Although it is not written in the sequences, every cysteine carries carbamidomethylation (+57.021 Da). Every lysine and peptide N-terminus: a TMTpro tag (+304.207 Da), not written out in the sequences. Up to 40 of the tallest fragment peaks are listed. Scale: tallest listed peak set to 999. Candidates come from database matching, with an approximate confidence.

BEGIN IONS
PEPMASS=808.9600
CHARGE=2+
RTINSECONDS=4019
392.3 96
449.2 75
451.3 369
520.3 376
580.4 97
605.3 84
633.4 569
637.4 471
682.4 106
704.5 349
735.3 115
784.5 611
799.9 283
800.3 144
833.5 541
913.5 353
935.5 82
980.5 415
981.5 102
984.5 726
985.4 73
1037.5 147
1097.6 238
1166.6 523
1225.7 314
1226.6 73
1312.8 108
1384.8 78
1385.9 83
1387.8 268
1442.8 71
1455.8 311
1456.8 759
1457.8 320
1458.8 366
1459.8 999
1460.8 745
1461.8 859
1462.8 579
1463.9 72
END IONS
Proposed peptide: SGAIAEFGEK
Estimated probability: 0.99
Other candidates: none close
Calculated monoisotopic mass: 1615.9067 Da
Share of listed intensity explained: 53%
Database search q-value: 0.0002
Protein: Alanine--tRNA ligase (alaS, A0A291Q3J4)
Residues: 648-657
Neutral mass: 1615.905 Da
Labelled peaks: 451.3 y_1 | 580.4 y_2 | 637.4 y_3 | 784.5 y_4 | 913.5 y_5 | 984.5 y_6 | 1097.6 y_7 | 1225.7 y_9 | 392.3 b_1 | 449.2 b_2 | 520.3 b_3 | 633.4 b_4 | 704.5 b_5 | 833.5 b_6 | 980.5 b_7 | 1037.5 b_8 | 1166.6 b_9 | 605.3 a_4 | 799.9 parent-H2O^2 | 981.5 b_7+i | 985.4 y_6+i | 1226.6 y_9+i

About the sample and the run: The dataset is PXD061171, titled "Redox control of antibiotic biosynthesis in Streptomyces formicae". The sample was prepared from Streptomyces formicae. Sample conditions: material: whole-cell biomass; medium: SFM agar; time: 5 days growth. Protein cleavage by trypsin. Spectra were acquired by CID fragmentation; the instrument was Orbitrap Eclipse. Fragment masses are of low resolution, good to about 0.5 m/z.